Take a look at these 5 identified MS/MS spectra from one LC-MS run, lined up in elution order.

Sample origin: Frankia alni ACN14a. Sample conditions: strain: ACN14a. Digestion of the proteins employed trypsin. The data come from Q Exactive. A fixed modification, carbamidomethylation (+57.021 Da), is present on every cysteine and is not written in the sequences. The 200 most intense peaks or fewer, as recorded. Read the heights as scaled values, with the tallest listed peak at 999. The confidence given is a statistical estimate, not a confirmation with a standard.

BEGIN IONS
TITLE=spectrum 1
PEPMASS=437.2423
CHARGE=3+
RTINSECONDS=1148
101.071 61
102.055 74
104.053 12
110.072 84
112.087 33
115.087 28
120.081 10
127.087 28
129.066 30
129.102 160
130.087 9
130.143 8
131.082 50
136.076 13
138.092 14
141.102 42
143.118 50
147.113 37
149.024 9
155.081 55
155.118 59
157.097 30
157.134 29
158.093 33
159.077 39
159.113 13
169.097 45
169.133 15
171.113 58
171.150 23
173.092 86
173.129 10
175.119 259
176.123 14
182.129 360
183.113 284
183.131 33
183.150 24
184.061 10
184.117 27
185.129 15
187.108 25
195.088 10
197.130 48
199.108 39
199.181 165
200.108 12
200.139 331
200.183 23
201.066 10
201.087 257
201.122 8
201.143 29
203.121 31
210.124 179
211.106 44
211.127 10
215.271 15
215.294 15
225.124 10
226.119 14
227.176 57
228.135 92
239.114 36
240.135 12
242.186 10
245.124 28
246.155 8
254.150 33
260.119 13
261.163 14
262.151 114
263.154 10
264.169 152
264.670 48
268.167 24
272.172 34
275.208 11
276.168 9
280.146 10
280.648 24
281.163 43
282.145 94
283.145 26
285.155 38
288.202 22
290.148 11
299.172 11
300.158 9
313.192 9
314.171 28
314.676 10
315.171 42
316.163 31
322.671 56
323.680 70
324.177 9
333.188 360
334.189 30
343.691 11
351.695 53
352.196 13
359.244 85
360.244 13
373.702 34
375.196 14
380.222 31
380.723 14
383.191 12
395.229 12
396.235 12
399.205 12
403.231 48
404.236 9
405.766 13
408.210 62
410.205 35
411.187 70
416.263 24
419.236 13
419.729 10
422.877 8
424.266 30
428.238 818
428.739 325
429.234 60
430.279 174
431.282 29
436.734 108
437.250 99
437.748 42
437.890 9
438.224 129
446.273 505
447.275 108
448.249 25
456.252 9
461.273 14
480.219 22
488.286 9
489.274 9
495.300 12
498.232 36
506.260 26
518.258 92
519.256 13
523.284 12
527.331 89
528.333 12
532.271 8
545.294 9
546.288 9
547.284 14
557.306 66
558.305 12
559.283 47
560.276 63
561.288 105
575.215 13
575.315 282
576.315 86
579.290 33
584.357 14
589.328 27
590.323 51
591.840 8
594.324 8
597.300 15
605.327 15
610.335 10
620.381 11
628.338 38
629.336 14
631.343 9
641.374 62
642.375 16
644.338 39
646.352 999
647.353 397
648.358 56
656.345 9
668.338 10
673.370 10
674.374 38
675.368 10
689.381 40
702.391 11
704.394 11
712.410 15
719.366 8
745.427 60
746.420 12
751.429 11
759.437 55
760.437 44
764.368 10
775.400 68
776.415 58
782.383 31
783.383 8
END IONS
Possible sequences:
- SATHTVAGGPAALR with an M+1 precursor (strong, 90%)
Modified residues: none
Chemical formula: C55H93N19O18
Bond coverage: 10 of 13
Neutral mass: 1308.705 Da (M+1 peak)
Residues the ladder does not order: S1-A2, T3-T5
Labelled peaks:
175.119	y1 +R
288.202	y2 +L
359.244	y3 +A
430.279	y4 +A
527.331	y5 +P
264.169	y5^2+
584.357	y6 +G
641.374	y7 +G
712.410	y8 +A
159.077	b2 +SA
498.232	b5 +THT
597.300	b6 +V
668.338	b7 +A
782.383	b9 +GG
158.093	y1-17
480.219	b5-18
579.290	b6-18
290.148	b6-18^2+
764.368	b9-18
131.082	a2
110.072	H immonium
112.087	R-17 immonium
176.123	y1 isotope
264.670	y5^2+ isotope
360.244	y3 isotope
431.282	y4 isotope
528.333	y5 isotope
642.375	y7 isotope
783.383	b9 isotope

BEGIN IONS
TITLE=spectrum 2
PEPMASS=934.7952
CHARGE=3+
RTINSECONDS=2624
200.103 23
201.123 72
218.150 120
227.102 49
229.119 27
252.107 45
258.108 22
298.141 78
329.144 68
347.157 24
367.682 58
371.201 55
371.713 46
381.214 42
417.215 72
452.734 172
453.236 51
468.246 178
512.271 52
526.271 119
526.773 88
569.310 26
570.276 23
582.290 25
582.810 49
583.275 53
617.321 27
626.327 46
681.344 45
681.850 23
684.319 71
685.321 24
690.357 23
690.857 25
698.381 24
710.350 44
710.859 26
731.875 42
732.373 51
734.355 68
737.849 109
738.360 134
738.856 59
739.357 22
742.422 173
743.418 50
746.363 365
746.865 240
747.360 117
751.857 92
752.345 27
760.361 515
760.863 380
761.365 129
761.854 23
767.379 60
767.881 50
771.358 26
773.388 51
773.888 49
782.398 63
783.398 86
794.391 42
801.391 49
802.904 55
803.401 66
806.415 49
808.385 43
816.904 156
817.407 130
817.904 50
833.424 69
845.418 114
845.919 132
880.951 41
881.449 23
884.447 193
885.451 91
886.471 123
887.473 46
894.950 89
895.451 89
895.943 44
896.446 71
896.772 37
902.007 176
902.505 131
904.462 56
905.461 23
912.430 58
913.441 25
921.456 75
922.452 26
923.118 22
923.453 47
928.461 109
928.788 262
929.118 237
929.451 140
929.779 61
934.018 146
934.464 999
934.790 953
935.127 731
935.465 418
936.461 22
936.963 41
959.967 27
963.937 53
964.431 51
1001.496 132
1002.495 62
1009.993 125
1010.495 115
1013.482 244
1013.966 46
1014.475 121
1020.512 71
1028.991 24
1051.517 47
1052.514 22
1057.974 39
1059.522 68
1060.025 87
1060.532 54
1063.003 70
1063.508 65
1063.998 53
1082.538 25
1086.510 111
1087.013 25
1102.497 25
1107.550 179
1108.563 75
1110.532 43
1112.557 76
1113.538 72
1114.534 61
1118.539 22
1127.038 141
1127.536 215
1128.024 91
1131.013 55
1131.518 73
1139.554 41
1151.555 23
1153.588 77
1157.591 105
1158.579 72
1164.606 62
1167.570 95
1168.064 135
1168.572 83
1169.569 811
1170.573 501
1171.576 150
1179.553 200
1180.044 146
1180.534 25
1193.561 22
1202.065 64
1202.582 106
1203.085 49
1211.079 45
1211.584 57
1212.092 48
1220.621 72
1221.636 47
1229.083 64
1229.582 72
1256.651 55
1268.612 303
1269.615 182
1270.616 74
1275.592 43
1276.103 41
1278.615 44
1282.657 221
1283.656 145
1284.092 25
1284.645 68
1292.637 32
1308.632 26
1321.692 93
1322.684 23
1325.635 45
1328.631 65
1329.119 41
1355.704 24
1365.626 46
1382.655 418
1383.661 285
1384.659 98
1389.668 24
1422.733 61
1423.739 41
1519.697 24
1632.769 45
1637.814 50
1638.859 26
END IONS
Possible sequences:
- DLEALRGEPTADNHIGVTEVTDSYAK with an M+1 precursor (very strong, 99%)
Modified residues: none
Chemical formula: C119H189N33O45
Bond coverage: 18 of 25
Neutral mass: 2801.364 Da (M+1 peak)
Residues the ladder does not order: D1-L2, E3-R6, G7-E8, P9-T10, A25-K26
Labelled peaks:
218.150	y2 +AK
381.214	y3 +Y
468.246	y4 +S
583.275	y5 +D
684.319	y6 +T
783.398	y7 +V
912.430	y8 +E
1013.482	y9 +T
1112.557	y10 +V
1169.569	y11 +G
1282.657	y12 +I
710.350	y13^2+ +H
767.379	y14^2+ +N
229.119	b2 +DL
698.381	b6
884.447	b8 +GE
1082.538	b10 +PT
1153.588	b11 +A
1268.612	b12 +D
1382.655	b13 +N
1519.697	b14 +H
760.361	b14^2+
816.904	b15^2+ +I
845.418	b16^2+ +G
894.950	b17^2+ +V
1009.993	b19^2+ +TE
1059.522	b20^2+ +V
1167.570	b22^2+ +TD
1211.079	b23^2+ +S
1151.555	y11-18
1278.615	y24-17^2+
1365.626	b13-17
751.857	b14-17^2+
808.385	b15-17^2+
936.963	b18-17^2+
1202.065	b23-18^2+
1202.582	b23-17^2+
1284.092	b24-17^2+
201.123	a2
928.461	prec-18^3+
928.788	prec-17^3+
934.464	prec^3+
227.102	int(EP)
252.107	int(NH)
685.321	y6 isotope
710.859	y13^2+ isotope
760.863	b14^2+ isotope
761.365	b14^2+ 2nd isotope
767.881	y14^2+ isotope
817.407	b15^2+ isotope
817.904	b15^2+ 2nd isotope
845.919	b16^2+ isotope
885.451	b8 isotope
895.451	b17^2+ isotope
913.441	y8 isotope
929.118	prec-17^3+ isotope
929.451	prec-17^3+ 2nd isotope
929.779	prec-17^3+ 3rd isotope
934.790	prec^3+ isotope
935.127	prec^3+ 2nd isotope
935.465	prec^3+ 3rd isotope
1010.495	b19^2+ isotope
1060.025	b20^2+ isotope
1060.532	b20^2+ 2nd isotope
1168.064	b22^2+ isotope
1168.572	b22^2+ 2nd isotope
1170.573	y11 isotope
1171.576	y11 2nd isotope
1203.085	b23-17^2+ isotope
1211.584	b23^2+ isotope
1212.092	b23^2+ 2nd isotope
1269.615	b12 isotope
1270.616	b12 2nd isotope
1283.656	y12 isotope
1383.661	b13 isotope
1384.659	b13 2nd isotope

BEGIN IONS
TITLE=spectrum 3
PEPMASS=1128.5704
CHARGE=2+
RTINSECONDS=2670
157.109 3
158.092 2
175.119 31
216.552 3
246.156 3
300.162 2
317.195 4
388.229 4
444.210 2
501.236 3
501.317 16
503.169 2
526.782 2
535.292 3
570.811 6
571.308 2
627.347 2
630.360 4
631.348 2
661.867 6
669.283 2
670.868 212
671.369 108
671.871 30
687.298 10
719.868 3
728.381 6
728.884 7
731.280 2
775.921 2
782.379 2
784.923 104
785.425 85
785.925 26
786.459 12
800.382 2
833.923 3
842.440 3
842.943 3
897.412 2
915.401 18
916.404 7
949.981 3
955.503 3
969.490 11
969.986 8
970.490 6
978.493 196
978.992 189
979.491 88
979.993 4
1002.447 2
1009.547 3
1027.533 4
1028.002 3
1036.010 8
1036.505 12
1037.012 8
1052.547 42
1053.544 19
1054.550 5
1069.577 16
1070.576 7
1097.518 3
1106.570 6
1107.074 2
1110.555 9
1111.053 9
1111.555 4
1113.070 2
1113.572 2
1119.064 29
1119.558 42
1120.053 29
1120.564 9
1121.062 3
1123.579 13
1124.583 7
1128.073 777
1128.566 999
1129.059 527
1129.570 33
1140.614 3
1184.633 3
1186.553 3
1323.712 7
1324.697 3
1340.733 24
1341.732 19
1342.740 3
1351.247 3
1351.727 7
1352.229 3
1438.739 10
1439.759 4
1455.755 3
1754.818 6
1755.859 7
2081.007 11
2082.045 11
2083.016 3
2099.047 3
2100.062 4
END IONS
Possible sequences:
- ALDGSQDIDSLAPGERELAAAR with an M+1 precursor (very strong, 99%)
Modified residues: none
Chemical formula: C93H155N29O36
Bond coverage: 18 of 21
Neutral mass: 2255.126 Da (M+1 peak)
Residues the ladder does not order: A1-L2, P13-E15
Labelled peaks:
175.119	y1 +R
246.156	y2 +A
317.195	y3 +A
388.229	y4 +A
501.317	y5 +L
630.360	y6 +E
786.459	y7 +R
1069.577	y10 +PGE
1140.614	y11 +A
570.811	y11^2+
627.347	y12^2+ +L
1340.733	y13 +S
670.868	y13^2+
1455.755	y14 +D
728.381	y14^2+
784.923	y15^2+ +I
842.440	y16^2+ +D
949.981	y18^2+ +SQ
978.493	y19^2+ +G
1036.010	y20^2+ +D
444.210	b5
687.298	b7 +QD
800.382	b8 +I
915.401	b9 +D
1002.447	b10 +S
1186.553	b12 +LA
1754.818	b17
2081.007	b21
157.109	y1-18
158.092	y1-17
300.162	y3-17
955.503	y9-17
1052.547	y10-17
1123.579	y11-17
1323.712	y13-17
661.867	y13-18^2+
1438.739	y14-17
719.868	y14-17^2+
775.921	y15-18^2+
833.923	y16-17^2+
969.490	y19-18^2+
669.283	b7-18
782.379	b8-18
1097.518	b11-18
1119.064	prec-18^2+
1128.073	prec^2+
571.308	y11^2+ isotope
671.369	y13^2+ isotope
671.871	y13^2+ 2nd isotope
728.884	y14^2+ isotope
785.425	y15^2+ isotope
785.925	y15^2+ 2nd isotope
842.943	y16^2+ isotope
916.404	b9 isotope
969.986	y19-18^2+ isotope
970.490	y19-18^2+ 2nd isotope
978.992	y19^2+ isotope
979.491	y19^2+ 2nd isotope
979.993	y19^2+ 3rd isotope
1036.505	y20^2+ isotope
1037.012	y20^2+ 2nd isotope
1053.544	y10-17 isotope
1054.550	y10-17 2nd isotope
1070.576	y10 isotope
1119.558	prec-18^2+ isotope
1120.053	prec-18^2+ 2nd isotope
1120.564	prec-18^2+ 3rd isotope
1124.583	y11-17 isotope
1128.566	prec^2+ isotope
1129.059	prec^2+ 2nd isotope
1129.570	prec^2+ 3rd isotope
1341.732	y13 isotope
1342.740	y13 2nd isotope

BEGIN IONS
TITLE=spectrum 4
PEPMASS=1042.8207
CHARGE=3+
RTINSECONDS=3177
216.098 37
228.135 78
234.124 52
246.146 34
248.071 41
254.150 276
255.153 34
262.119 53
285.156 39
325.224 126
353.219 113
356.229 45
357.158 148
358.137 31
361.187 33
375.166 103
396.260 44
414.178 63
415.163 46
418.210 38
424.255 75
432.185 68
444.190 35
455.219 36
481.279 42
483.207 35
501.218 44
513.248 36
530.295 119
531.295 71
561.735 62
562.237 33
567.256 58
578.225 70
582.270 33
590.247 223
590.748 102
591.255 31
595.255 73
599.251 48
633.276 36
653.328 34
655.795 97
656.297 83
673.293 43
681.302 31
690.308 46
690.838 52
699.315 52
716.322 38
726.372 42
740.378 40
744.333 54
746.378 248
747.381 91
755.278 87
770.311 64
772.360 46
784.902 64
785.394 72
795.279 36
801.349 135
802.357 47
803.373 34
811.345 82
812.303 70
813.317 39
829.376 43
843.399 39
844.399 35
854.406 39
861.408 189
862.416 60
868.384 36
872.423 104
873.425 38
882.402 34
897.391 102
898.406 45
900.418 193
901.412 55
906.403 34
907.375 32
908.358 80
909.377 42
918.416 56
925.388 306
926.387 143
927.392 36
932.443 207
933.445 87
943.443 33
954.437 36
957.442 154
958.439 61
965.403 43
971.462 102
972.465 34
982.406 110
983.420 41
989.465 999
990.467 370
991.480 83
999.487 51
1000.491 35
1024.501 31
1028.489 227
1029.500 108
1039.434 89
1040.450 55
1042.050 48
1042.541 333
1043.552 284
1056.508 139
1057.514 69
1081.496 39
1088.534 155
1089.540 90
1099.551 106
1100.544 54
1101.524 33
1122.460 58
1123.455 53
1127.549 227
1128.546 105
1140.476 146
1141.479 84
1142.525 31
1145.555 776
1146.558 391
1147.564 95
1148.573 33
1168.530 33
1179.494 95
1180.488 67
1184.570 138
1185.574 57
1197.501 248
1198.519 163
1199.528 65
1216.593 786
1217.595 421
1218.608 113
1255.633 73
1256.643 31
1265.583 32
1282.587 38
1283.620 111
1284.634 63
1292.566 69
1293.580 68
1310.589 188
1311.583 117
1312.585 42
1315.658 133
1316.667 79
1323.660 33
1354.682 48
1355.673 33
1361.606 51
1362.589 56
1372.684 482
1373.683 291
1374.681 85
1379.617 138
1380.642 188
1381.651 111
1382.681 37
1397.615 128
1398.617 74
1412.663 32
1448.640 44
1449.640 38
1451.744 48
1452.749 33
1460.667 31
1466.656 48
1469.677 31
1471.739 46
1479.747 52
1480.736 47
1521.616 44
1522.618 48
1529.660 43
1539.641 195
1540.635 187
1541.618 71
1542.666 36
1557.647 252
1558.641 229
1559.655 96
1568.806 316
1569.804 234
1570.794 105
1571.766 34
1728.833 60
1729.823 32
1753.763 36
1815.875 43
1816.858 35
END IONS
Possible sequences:
- NPYGYCGLGGTGLSCPVGVAGVGADREGSAGVA with an M+1 precursor (very strong, 99%)
Modified residues: only the fixed ones
Chemical formula: C131H205N39O46S2
Bond coverage: 24 of 32
Neutral mass: 3125.440 Da (M+1 peak)
Residues the ladder does not order: N1-Y3, R26-A30, G31-A33
Labelled peaks:
246.146	y3 +GVA
746.378	y8
861.408	y9 +D
932.443	y10 +A
989.465	y11 +G
1088.534	y12 +V
1145.555	y13 +G
1216.593	y14 +A
1315.658	y15 +V
1372.684	y16 +G
1471.739	y17 +V
1568.806	y18 +P
784.902	y18^2+
1728.833	y19 +C
1815.875	y20 +S
375.166	b3 +NPY
432.185	b4 +G
595.255	b5 +Y
755.278	b6 +C
812.303	b7 +G
925.388	b8 +L
982.406	b9 +G
1039.434	b10 +G
1140.476	b11 +T
1197.501	b12 +G
1310.589	b13 +L
1397.615	b14 +S
1557.647	b15 +C
1753.763	b17 +PV
228.135	y3-18
843.399	y9-18
971.462	y11-18
1127.549	y13-18
1354.682	y16-18
357.158	b3-18
358.137	b3-17
414.178	b4-18
415.163	b4-17
578.225	b5-17
795.279	b7-17
907.375	b8-18
908.358	b8-17
1122.460	b11-18
1179.494	b12-18
1292.566	b13-18
1379.617	b14-18
1539.641	b15-18
1460.667	b31-17^2+
567.256	a5
897.391	a8
1282.587	a13
1529.660	a15
216.098	int(GGT)
248.071	int(SC)
254.150	int(PVG)
285.156	int(GLGG)
353.219	int(PVGV)
424.255	int(PVGVA)
444.190	int(SCPV)
481.279	int(PVGVAG)
255.153	int(PVG) isotope
747.381	y8 isotope
844.399	y9-18 isotope
862.416	y9 isotope
926.387	b8 isotope
927.392	b8 2nd isotope
933.445	y10 isotope
972.465	y11-18 isotope
990.467	y11 isotope
1089.540	y12 isotope
1123.455	b11-18 isotope
1128.546	y13-18 isotope
1141.479	b11 isotope
1146.558	y13 isotope
1147.564	y13 2nd isotope
1148.573	y13 3rd isotope
1180.488	b12-18 isotope
1217.595	y14 isotope
1218.608	y14 2nd isotope
1293.580	b13-18 isotope
1311.583	b13 isotope
1312.585	b13 2nd isotope
1316.667	y15 isotope
1373.683	y16 isotope
1374.681	y16 2nd isotope
1398.617	b14 isotope
1540.635	b15-18 isotope
1558.641	b15 isotope
1559.655	b15 2nd isotope
1569.804	y18 isotope
1570.794	y18 2nd isotope
1729.823	y19 isotope

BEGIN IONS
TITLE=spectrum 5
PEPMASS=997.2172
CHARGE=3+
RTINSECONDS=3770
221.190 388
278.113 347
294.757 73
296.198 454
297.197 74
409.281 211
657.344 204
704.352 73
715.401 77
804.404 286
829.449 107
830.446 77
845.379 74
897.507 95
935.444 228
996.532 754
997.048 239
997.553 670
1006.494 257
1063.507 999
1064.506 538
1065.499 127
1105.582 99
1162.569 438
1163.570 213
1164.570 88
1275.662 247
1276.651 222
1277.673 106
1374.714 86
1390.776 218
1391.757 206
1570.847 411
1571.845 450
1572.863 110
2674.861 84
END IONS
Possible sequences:
- YNLPVEILYTVIPVVIVGAMFFYTAR with an M+1 precursor (strong, 90%)
Modified residues: none
Chemical formula: C146H222N30O35S
Bond coverage: 12 of 25
Neutral mass: 2988.630 Da (M+1 peak)
Residues the ladder does not order: Y1-N2, L3-I7, L8-Y9, T10-I12, P13-V14, F22-R26
Labelled peaks:
657.344	y5
804.404	y6 +F
935.444	y7 +M
1006.494	y8 +A
1063.507	y9 +G
1162.569	y10 +V
1275.662	y11 +I
1374.714	y12 +V
1570.847	y14 +PV
278.113	b2 +YN
829.449	b7
1105.582	b9 +LY
296.198	int(PVV)
409.281	int(VIPV)
715.401	int(PVEILY)
830.446	b7 isotope
1064.506	y9 isotope
1163.570	y10 isotope
1164.570	y10 2nd isotope
1571.845	y14 isotope